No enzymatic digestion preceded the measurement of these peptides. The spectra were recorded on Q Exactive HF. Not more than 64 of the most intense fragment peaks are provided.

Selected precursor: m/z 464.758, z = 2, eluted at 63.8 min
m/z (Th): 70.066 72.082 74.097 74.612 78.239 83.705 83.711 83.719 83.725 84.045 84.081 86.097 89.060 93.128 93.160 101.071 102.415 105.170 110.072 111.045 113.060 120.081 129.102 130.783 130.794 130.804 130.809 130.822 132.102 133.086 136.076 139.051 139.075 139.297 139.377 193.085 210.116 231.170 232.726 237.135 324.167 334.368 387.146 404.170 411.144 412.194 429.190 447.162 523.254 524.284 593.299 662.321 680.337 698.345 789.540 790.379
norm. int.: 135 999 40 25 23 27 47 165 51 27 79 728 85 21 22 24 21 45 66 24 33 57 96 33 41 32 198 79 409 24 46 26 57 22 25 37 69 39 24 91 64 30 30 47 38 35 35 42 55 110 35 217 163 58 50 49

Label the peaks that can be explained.
132.102: y1+ +L
231.170: y2+ +V
237.135: b2+ +VH
324.167: b3+ +S
524.284: b5+ +SL
698.345: b7+ +SS
593.299: b6-H2O+
680.337: b7-H2O+
72.082: immonium V
86.097: immonium L/I
110.072: immonium H

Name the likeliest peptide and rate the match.
VHSSLSSVL, probability 0.99

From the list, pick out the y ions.
y1 and y2.

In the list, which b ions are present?
b2, b3, b5 and b7.

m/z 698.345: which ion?
The annotation at m/z 698.345 is b7+, which stands for the first 7 residues (VHSSLSS), charge 1+.

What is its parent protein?
Oxysterol-binding protein-related protein 7 (OSBPL7, Q9BZF2), residues 310 to 318.